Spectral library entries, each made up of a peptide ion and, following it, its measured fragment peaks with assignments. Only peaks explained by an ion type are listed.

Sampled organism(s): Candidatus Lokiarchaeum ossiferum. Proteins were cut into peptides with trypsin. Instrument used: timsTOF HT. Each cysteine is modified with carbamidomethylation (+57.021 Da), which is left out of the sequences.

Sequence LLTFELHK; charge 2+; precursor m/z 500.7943
199.179 9 a2+
284.172 8 y2+
328.220 4 b3+
378.703 2 y6-H2O++
380.194 3 int(ELH)
387.706 4 y6++
397.254 3 y3+
427.739 3 b7++
435.247 2 y7-H2O++
444.258 3 y7++
491.247 7 int(LTFE)
491.792 4 p-H2O++
526.305 6 y4+
586.321 3 b5-H2O+
673.369 9 y5+
756.405 5 y6-H2O+
774.414 100 y6+
869.493 5 y7-H2O+
887.500 17 y7+
P(correct): 99%

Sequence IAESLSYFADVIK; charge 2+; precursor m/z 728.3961
314.170 15 b3+
383.187 16 b4-H2O+
401.204 23 b4+
474.291 20 y4+
519.293 10 y9-H2O++
545.335 23 y5+
601.323 12 b6+
662.843 10 y12-H2O++
692.390 53 y6+
719.382 13 p-H2O++
855.465 26 y7+
924.478 12 y8-H2O+
942.496 100 y8+
1055.583 48 y9+
1142.622 17 y10+
1253.620 15 y11-H2O+
1271.646 23 y11+
1272.651 29 y11+ 13C
P(correct): 99%

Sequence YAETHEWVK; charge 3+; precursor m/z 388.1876
349.680 7 y5++
368.157 12 int(ETH)
391.207 8 y6-H2O++
400.211 100 y6++
432.260 43 y3+
455.724 38 y7-H2O++
459.195 9 b7++
464.737 9 y7++
491.245 9 y8-H2O++
497.199 7 int(ETHE)
500.249 41 y8++
543.290 15 y4-H2O+
561.302 18 y4+
698.368 18 y5+
799.411 45 y6+
928.446 12 y7+
P(correct): 99%